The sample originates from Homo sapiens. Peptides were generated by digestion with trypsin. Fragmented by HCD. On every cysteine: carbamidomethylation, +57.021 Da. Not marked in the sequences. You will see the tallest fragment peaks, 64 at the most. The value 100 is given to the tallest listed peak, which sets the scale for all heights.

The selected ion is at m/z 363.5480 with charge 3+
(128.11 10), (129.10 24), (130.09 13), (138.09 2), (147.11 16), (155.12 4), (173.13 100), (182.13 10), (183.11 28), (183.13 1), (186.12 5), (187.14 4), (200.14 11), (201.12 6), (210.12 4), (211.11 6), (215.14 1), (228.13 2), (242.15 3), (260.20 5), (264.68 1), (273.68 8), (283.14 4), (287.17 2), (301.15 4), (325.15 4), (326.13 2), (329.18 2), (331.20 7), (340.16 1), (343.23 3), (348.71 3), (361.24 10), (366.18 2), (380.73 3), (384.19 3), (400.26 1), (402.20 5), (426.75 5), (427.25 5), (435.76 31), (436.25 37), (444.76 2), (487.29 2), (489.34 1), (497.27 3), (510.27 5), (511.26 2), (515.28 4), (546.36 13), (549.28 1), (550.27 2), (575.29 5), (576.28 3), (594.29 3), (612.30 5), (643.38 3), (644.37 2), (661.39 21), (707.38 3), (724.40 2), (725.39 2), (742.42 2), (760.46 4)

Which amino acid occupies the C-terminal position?
The residue is lysine (K).

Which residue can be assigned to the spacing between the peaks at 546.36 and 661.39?
The separation is 115.03, consistent with aspartate (D) at residue mass 115.03.

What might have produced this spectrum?
- SIQVDGKTIK	99%

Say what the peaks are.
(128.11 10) none, (129.10 24) y1-H2O+, (130.09 13) y1-NH3+, (138.09 2) none, (147.11 16) y1+, (155.12 4) none, (173.13 100) a2+, (182.13 10) none, (183.11 28) b2-H2O+, (183.13 1) none, (186.12 5) GK internal, (187.14 4) TI-CO internal, (200.14 11) QV-CO internal, (201.12 6) b2+, (210.12 4) none, (211.11 6) none, (215.14 1) TI internal, (228.13 2) QV internal, (242.15 3) IQ internal, (260.20 5) y2+, (264.68 1) y5-H2O++, (273.68 8) y5++, (283.14 4) none, (287.17 2) GKT internal, (301.15 4) DGK internal, (325.15 4) none, (326.13 2) none, (329.18 2) b3+, (331.20 7) y6++, (340.16 1) none, (343.23 3) y3-H2O+, (348.71 3) none, (361.24 10) y3+, (366.18 2) none, (380.73 3) y7++, (384.19 3) none, (400.26 1) GKTI internal, (402.20 5) DGKT internal, (426.75 5) none, (427.25 5) none, (435.76 31) y8-H2O++, (436.25 37) y8-NH3++, (444.76 2) y8++, (487.29 2) none, (489.34 1) y4+, (497.27 3) none, (510.27 5) none, (511.26 2) none, (515.28 4) none, (546.36 13) y5+, (549.28 1) none, (550.27 2) none, (575.29 5) none, (576.28 3) none, (594.29 3) none, (612.30 5) none, (643.38 3) y6-H2O+, (644.37 2) none, (661.39 21) y6+, (707.38 3) none, (724.40 2) none, (725.39 2) none, (742.42 2) none, (760.46 4) y7+

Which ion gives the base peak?
The ion a2+ accounts for m/z 173.13: the first 2 residues (SI), charge 1+, minus CO.

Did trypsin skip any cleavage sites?
Missed sites: 1, after K7.